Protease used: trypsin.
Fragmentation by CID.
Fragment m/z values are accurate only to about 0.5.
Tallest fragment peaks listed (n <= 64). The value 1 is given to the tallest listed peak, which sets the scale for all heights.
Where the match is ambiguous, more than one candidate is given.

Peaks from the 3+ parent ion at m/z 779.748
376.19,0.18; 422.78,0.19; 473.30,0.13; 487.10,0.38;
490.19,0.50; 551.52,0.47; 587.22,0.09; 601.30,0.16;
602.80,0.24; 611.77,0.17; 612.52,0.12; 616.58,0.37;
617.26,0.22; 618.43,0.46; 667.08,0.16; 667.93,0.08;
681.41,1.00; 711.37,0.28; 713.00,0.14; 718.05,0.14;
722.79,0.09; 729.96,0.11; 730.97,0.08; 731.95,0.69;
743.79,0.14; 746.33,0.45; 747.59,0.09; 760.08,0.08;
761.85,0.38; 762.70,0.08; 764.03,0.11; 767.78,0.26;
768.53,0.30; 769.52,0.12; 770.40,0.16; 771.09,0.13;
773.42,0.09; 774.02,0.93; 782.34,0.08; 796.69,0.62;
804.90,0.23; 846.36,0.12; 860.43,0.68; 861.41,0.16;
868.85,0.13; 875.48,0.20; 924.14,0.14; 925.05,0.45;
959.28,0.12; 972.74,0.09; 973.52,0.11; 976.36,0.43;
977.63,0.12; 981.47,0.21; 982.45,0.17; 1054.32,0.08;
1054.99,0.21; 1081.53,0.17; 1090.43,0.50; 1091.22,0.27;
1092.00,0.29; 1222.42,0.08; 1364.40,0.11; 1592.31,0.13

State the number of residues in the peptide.
Length: 13 residues.

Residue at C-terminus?
Lysine, symbol K.

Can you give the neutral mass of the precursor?
Using (m/z − 1.00728) × 3, the mass is 2336.222 Da.

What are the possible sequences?
(+229.16)-K(+229.16)QEEQMETEQQNK(+229.16) - near certain

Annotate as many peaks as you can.
376.19,y1
422.78,b3^2
473.30,y2-NH3
487.10,b4^2
490.19,y2
551.52,b5^2
587.22,b1
601.30,y3-NH3
616.58,b6^2
618.43,y3
681.41,b7^2
722.79,b8-H2O^2
731.95,b8^2
746.33,y4
747.59,y10^2
774.02,prec-H2O^3
796.69,b9^2
860.43,b10^2
875.48,y5
973.52,b4
976.36,y6
981.47,b12^2
1364.40,y9

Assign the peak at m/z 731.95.
m/z: 731.95 | Ion: b8^2 | Description: the first 8 residues (KQEEQMET), charge 2+

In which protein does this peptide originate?
PC4 and SFRS1-interacting protein (PSIP1, O75475, Homo sapiens), residues 317 to 329; it is shared, with other genes numbering 1.

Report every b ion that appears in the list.
b1, b3, b4, b5, b6, b7, b8, b9, b10 and b12.

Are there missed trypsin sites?
1 left uncut: after K1.